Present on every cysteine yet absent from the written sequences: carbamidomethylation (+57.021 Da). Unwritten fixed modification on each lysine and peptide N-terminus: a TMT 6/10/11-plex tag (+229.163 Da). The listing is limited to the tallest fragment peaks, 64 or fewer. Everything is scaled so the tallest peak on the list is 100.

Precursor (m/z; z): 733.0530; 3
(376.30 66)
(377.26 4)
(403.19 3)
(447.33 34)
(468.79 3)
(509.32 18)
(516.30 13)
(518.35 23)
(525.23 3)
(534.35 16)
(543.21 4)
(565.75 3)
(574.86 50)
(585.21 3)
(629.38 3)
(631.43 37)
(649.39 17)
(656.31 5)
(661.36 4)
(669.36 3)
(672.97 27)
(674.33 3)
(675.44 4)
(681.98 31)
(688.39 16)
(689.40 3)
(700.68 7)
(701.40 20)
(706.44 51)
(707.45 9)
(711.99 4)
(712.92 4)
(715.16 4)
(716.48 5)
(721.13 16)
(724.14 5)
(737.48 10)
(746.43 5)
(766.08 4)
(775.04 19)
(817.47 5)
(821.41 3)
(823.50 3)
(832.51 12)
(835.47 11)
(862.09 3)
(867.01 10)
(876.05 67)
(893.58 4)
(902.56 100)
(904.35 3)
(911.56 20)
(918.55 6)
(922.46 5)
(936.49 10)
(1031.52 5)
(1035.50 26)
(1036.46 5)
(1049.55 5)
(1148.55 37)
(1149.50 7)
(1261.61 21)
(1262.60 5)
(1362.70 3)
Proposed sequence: NSTECTLILTEGDSAK (99%)
Modifications: only the fixed ones; Precursor error: +1.0 ppm; Backbone bonds with an ion: 12 of 15; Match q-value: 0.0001; From protein: DNA topoisomerase 2-alpha (TOP2A, P11388); Residues: 451-466; Organism: Homo sapiens; Observed mass: 2196.137 Da
Assignments: y_1 (376.30) | y_1 13C (377.26) | a_2 (403.19) | y_2 (447.33) | y_7++ (468.79) | y_8-H2O++ or y_3-H2O (516.30) | b_7++ (518.35) | y_8++ (525.23) | y_3 (534.35) | b_8++ (574.86) | y_10-H2O++ (629.38) | b_9++ (631.43) | y_4 (649.39) | b_4 (661.36) | b_10-H2O++ (672.97) | b_10++ (681.98) | y_5-H2O (688.39) | y_5 (706.44) | y_5 13C (707.45) | b_11-H2O++ (737.48) | b_11++ (746.43) | b_12-H2O++ (766.08) | b_12++ (775.04) | y_6-H2O (817.47) | b_5 (821.41) | b_13-H2O++ (823.50) | b_13++ (832.51) | y_6 (835.47) | b_14-H2O++ (867.01) | b_14++ (876.05) | b_15-H2O++ (902.56) | b_6-H2O (904.35) | b_15++ (911.56) | b_6 (922.46) | y_7 (936.49) | b_7 (1035.50) | b_7 13C (1036.46) | y_8 (1049.55) | b_8 (1148.55) | b_8 13C (1149.50) | b_9 (1261.61) | b_9 13C (1262.60) | b_10 (1362.70)

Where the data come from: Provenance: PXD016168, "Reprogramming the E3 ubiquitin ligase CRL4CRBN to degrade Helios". The biological material was derived from Homo sapiens. The sample: run type: fraction series; strain: Jurkat; material: cells; health: T-cell acute lymphoblastic leukemia cell line; time: 4 hours; tmt channels: vehicle (DMSO) x3, ALV1 1 µM, ALV2 1 µM; fraction: 3. Digestion was done with trypsin. Precursors were fragmented using CID; instrument: Orbitrap Fusion Lumos. The fragment scans are low resolution (about ±0.5 m/z).